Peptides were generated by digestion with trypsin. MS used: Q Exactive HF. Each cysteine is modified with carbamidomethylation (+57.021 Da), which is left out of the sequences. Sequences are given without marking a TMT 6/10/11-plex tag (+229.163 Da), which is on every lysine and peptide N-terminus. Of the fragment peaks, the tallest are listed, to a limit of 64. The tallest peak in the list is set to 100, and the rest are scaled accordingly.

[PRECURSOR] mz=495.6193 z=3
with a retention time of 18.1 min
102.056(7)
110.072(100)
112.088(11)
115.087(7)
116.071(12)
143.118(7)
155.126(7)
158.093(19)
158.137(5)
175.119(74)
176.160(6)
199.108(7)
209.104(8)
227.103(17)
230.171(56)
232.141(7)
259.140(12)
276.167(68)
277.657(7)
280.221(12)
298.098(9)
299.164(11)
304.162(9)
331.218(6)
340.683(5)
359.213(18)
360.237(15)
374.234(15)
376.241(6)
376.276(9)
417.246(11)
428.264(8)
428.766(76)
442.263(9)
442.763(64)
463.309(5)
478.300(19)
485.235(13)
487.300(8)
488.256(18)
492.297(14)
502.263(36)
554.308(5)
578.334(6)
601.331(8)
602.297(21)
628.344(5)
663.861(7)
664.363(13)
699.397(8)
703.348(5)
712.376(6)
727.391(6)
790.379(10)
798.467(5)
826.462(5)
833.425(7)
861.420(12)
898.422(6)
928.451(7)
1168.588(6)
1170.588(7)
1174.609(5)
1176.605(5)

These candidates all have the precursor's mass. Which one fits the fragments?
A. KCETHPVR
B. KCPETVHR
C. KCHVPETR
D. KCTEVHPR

Option C.

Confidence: firm, 99%
Assigned peaks: y1 = 175.119, y2 = 276.167, y4 = 502.263, y5 = 601.331, y7 = 898.422, b2++ = 374.234, b3++ = 442.763, b4++ = 492.297, y1-NH3 = 158.093, y2-NH3 = 259.140, y4-NH3 = 485.235, int. PE-CO = 199.108, int. PE = 227.103, int. CH = 298.098, imm. E = 102.056, imm. H = 110.072, imm. R-NH3 = 112.088, cleaved tag = 230.171